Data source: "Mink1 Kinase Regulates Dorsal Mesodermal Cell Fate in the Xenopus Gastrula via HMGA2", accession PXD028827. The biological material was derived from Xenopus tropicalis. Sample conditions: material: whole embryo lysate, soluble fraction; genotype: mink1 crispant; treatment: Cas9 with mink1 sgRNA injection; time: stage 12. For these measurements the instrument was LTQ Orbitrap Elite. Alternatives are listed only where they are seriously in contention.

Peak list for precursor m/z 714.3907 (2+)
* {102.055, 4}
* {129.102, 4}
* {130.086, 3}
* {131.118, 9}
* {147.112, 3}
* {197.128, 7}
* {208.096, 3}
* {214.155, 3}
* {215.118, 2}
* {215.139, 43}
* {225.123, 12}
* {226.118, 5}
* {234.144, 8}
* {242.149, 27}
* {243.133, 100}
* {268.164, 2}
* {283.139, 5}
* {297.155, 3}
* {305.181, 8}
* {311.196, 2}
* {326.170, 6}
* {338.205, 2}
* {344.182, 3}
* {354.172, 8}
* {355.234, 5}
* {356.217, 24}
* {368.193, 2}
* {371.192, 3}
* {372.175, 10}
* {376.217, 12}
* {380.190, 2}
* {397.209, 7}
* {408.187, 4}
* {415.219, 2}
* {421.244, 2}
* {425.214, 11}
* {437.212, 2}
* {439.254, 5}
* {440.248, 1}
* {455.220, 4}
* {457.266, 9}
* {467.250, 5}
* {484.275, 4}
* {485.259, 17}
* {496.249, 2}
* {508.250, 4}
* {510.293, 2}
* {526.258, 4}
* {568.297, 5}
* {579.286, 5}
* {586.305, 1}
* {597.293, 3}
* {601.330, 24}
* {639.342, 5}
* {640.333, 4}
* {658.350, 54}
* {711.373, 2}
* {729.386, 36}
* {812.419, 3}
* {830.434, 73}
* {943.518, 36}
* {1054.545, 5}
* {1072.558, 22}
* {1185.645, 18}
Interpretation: LQ(deam)LEITAGPQAASK
Confidence: 99%
Formula: C62H106N16O22 | Theoretical neutral mass: 1426.7668 Da | Mass error: +0.1 ppm | Bonds covered: 11 of 13 | Stretches of unproven order: L1-Q2, P9-Q10
Annotated peaks: b2 243.133, y9 830.434, y7 658.350, a2 215.139, y8 729.386, y10 943.518, b3 356.217, y6 601.330, y11 1072.558, y12 1185.645, b4 485.259, b2-H2O 225.123, y4 376.217, internal Q(deam)LE 372.175, a4 457.266, y2 234.144, internal AGPQ 354.172, y3 305.181, internal EIT-H2O 326.170, internal PQ 226.118, b4-H2O 467.250, y11-H2O 1054.545, internal GPQ 283.139, y1-H2O 129.102, y7-H2O 640.333, internal PQAAS 455.220, imm E 102.055, y9-H2O 812.419, internal PQA 297.155, internal EIT 344.182, y1 147.112, y1-NH3 130.086, internal EITA 415.219, internal PQAA 368.193, y8-H2O 711.373, b3-H2O 338.205